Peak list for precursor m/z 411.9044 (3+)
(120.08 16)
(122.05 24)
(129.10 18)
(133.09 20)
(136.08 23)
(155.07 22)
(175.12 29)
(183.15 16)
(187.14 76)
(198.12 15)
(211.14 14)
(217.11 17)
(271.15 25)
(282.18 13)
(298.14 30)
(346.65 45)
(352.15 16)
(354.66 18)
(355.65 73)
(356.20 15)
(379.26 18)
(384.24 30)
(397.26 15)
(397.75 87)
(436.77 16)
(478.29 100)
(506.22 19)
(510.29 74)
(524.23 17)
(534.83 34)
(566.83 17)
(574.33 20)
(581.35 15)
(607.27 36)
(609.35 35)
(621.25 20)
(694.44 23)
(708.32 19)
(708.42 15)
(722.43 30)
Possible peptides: {"TIM(ox)DRSIILR": 0.99}
PTMs: oxidation on M3 | Molecular formula: C52H96N16O16S | Calculated mass: 1232.6911 Da | Mass error: +0.2 ppm | Bonds covered: 5 of 9 | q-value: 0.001 | Organism: Homo sapiens | Neutral mass: 1232.691 Da | Stretches of unproven order: R5-L9
Peak annotations:
  175.12 y1
  379.26 y6^2+
  436.77 y7^2+
  510.29 y8^2+
  566.83 y9^2+
  478.29 y8-64^2+
  534.83 y9-64^2+
  187.14 a2

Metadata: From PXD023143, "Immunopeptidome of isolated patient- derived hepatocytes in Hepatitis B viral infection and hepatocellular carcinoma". organism=Homo sapiens. Conditions of this sample: extract: HLA-I bound peptides (immunoprecipitation). The peptides went into the measurement without being digested by a protease. Run on Orbitrap Fusion Lumos, fragmented with HCD.